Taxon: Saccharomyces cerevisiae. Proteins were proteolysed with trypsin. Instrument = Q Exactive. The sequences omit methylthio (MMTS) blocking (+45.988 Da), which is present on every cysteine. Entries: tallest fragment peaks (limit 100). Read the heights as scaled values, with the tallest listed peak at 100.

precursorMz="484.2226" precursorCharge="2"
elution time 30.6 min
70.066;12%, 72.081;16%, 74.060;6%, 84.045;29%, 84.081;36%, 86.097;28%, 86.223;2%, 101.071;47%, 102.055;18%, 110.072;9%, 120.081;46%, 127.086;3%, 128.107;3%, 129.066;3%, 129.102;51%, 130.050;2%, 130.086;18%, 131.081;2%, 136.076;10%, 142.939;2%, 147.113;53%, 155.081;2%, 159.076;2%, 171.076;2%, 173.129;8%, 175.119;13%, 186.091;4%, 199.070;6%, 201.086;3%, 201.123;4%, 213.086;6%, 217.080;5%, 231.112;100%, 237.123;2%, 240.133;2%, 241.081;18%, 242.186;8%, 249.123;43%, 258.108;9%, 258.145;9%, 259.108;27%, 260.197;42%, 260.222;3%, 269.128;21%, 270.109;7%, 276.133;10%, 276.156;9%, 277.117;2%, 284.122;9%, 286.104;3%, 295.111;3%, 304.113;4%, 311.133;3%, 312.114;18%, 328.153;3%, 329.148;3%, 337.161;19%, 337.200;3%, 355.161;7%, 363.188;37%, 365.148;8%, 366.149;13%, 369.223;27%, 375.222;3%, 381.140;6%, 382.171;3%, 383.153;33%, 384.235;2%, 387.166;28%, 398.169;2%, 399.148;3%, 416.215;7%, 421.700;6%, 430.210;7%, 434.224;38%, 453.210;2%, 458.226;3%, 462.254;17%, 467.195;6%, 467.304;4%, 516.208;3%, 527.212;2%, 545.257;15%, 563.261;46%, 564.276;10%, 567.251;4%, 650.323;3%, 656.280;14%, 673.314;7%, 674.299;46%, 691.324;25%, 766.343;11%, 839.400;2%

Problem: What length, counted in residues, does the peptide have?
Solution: 8 residues.

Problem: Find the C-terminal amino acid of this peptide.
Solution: Residue: lysine (K).

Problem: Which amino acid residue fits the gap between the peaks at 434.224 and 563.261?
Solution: Peak-to-peak difference 129.037; matches glutamate (E), residue mass 129.043.

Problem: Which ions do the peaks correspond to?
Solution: 147.113 -> y1 +K; 276.156 -> y2 +E; 363.188 -> y3 +S; 434.224 -> y4 +A; 563.261 -> y5 +E; 691.324 -> y6 +Q; 277.117 -> b2 +EF; 129.102 -> y1-H2O; 130.086 -> y1-NH3; 258.145 -> y2-H2O; 416.215 -> y4-H2O; 545.257 -> y5-H2O; 673.314 -> y6-H2O; 674.299 -> y6-NH3; 337.161 -> y6-H2O++; 259.108 -> b2-H2O; 387.166 -> b3-H2O; 516.208 -> b4-H2O; 102.055 -> a1; 249.123 -> a2; 311.133 -> internal QEA-H2O; 329.148 -> internal QEA; 84.045 -> E-H2O immonium; 84.081 -> K-NH3 immonium; 101.071 -> Q immonium; 120.081 -> F immonium

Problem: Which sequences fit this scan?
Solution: EFQEASEK
Chance of being right: 0.99

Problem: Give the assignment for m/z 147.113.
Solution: m/z 147.113 is identified as y1, representing the last residue (K), charge 1+.

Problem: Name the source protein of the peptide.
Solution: Tyrosine--tRNA ligase, cytoplasmic (TYS1, P36421), residues 346 to 353.

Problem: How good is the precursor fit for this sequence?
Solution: We calculate m/z 484.2220, so the error is +1.2 ppm.

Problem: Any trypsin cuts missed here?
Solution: No, none.